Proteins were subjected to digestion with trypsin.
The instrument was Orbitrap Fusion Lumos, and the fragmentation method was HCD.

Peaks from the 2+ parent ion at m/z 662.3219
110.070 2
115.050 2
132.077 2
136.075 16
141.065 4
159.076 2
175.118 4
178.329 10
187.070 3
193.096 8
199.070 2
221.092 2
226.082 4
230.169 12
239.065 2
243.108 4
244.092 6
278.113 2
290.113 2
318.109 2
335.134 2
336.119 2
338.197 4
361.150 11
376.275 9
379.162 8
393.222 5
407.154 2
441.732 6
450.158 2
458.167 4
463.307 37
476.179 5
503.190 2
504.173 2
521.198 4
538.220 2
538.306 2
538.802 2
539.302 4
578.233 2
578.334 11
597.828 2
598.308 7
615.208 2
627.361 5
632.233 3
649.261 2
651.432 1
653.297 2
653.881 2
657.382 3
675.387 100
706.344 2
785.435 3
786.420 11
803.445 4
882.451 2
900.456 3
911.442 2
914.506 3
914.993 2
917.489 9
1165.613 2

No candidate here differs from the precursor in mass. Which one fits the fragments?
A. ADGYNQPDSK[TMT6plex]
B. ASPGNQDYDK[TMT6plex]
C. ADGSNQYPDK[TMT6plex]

A (ADGYNQPDSK[TMT6plex]). Matched fragment ions of the b and y series: 11 for A, 2 for B and 3 for C.

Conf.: 99%
Fragment assignments:
136.075  Y immonium
159.076  a2
187.070  b2
193.096  int(GY-CO)
221.092  int(GY)
226.082  b3-H2O
230.169  cleaved tag
243.108  int(NQ)
244.092  b3
278.113  int(YN)
335.134  int(GYN)
336.119  int(DGY)
376.275  y1
379.162  a4
393.222  y5-H2O 2+
407.154  b4
450.158  int(DGYN)
463.307  y2
503.190  b5-H2O
504.173  b5-NH3
521.198  b5
578.334  y3
632.233  b6-NH3
649.261  b6
657.382  y4-H2O
675.387  y4
785.435  y5-H2O
786.420  y5-NH3
803.445  y5
900.456  y6-NH3
917.489  y6